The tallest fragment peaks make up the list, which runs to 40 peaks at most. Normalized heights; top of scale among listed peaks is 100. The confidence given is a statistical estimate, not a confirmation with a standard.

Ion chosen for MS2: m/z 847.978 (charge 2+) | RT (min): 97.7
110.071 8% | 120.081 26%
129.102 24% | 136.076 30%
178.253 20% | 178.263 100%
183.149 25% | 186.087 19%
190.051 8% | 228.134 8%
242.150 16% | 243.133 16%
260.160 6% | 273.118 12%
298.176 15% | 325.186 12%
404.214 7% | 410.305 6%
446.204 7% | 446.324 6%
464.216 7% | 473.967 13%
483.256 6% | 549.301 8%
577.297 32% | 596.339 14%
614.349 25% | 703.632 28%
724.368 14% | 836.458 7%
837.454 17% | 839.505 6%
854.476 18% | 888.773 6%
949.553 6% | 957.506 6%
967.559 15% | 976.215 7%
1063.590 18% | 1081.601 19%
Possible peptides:
1) QPPTGIFIINPISGQL (prob. 0.90)
Modified residues: none
Elemental formula: C79H127N19O22
Calculated monoisotopic mass: 1693.9403 Da
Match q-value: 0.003
Source protein: Cadherin-2 (CDH2, P19022)
Position in protein: 204-219
Taxon: Homo sapiens
Neutral mass: 1693.941 Da
Order not fixed by the main ion series: Q1-I8, P11-I12, S13-G14, Q15-L16
Peak labels: 120.081 immonium F | 242.150 y(2)-H2O | 243.133 y(2)-NH3 | 260.160 y(2) | 273.118 SGQ internal | 298.176 PIS internal | 325.186 INP internal | 404.214 y(4) | 464.216 b(5)-NH3 | 483.256 PISGQ internal | 577.297 b(6)-NH3 | 596.339 y(6)-H2O | 614.349 y(6) | 724.368 b(7)-NH3 | 836.458 b(8)-H2O | 837.454 b(8)-NH3 | 854.476 b(8) | 949.553 b(9)-H2O | 967.559 b(9) | 1063.590 b(10)-H2O | 1081.601 b(10)

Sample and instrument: Sample source (organism): Homo sapiens. No protease was used to prepare these peptides. Fragment spectra were generated by HCD and measured on Orbitrap Fusion Lumos.